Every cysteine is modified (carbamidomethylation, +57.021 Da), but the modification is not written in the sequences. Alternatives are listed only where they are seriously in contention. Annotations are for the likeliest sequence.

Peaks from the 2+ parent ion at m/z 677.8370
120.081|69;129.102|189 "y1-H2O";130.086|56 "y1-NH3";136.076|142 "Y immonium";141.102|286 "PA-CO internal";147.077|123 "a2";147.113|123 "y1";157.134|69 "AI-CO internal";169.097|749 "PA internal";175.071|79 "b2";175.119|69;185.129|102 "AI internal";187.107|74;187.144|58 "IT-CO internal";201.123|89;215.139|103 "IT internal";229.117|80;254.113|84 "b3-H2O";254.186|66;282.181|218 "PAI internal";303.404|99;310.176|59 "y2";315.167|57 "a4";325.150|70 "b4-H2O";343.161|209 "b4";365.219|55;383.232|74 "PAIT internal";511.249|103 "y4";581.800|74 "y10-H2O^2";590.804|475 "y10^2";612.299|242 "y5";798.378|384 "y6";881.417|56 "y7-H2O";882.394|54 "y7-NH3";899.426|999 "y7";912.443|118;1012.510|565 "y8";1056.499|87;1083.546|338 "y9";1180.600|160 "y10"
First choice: SSPAITWTNSYK
Assignment confidence: 99%
Runners-up: nothing close
Elemental formula: C61H91N15O20 | Mass error: +2.2 ppm | Share of listed intensity explained: 89% | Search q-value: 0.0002 | Order not shown by the fragments: N9-S10

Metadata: Protein digestion was performed with trypsin. Fragment ions were generated by HCD.